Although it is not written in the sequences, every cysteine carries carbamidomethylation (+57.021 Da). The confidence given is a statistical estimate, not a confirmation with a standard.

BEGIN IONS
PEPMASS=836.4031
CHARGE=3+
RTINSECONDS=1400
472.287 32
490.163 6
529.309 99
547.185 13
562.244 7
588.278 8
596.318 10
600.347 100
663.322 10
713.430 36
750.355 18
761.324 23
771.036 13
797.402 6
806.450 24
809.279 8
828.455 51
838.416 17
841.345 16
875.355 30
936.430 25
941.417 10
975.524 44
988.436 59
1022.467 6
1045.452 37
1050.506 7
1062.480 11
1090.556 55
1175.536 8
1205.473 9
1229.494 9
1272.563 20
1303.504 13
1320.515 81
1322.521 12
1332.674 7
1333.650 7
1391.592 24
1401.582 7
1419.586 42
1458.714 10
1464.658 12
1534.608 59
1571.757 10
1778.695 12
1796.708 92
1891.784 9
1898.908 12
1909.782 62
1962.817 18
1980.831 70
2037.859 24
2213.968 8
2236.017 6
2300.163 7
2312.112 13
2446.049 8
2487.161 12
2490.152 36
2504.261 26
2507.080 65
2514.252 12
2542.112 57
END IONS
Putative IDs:
1. STLGEKEDTVDPWLWSNNYPR, 90%
Formula: C112H163N29O37
Share of listed intensity explained: 5%
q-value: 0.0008
Source protein: G-protein coupled receptor-associated sorting protein 1 (Gprasp1, Q5U4C1)
Location: 690-710
Species: Mus musculus
What each peak is:
mz,ion
936.430,y7
750.355,y6
663.322,y5
1571.757,b14
1175.536,b11
588.278,b11(2+)
2236.017,b19

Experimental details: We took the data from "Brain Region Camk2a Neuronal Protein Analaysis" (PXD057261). organism=Mus musculus. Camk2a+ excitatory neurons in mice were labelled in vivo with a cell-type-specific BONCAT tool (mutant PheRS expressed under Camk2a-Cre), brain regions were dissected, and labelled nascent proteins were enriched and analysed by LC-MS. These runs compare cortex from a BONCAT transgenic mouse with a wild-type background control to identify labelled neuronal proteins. Sample details: extract: BONCAT-labelled protein enrichment (DBCO beads). The proteins were cleaved with trypsin. Instrument of acquisition: timsTOF Pro.